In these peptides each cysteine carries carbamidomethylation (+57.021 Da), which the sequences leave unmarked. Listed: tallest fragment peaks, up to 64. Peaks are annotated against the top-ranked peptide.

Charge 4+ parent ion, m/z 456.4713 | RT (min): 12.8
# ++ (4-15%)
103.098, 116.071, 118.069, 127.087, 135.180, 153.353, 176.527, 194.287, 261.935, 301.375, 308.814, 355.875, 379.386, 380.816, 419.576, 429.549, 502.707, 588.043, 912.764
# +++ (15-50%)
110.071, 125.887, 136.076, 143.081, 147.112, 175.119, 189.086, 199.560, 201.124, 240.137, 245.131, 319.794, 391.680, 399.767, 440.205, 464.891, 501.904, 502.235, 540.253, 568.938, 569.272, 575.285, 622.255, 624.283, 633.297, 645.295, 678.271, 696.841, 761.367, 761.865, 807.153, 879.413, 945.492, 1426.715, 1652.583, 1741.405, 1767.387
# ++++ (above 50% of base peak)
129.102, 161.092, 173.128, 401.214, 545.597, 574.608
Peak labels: 175.119 y1 +R, 401.214 y3 +PE, 645.295 y5 +ED, 391.680 y6++ +H, 879.413 y7 +P, 440.205 y7++, 696.841 y11++, 464.891 y11+++, 761.367 y12++ +E, 545.597 y13+++ +L, 574.608 y14+++ +S, 189.086 b2 +TS, 624.283 y10-NH3++, 161.092 a2, 110.071 immonium H, 761.865 y12++ isotope
Top hit: TSLEKQEQPHEDPER (0.99)
Modified residues: none; Calculated monoisotopic mass: 1821.8493 Da; Mass error: +3.7 ppm; Intensity explained: 43%; Protein's organism: Homo sapiens; Stretches of unproven order: K5-Q8, E11-D12, P13-E14

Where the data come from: Source species: Homo sapiens. The protease used was trypsin. The fragments were produced by HCD.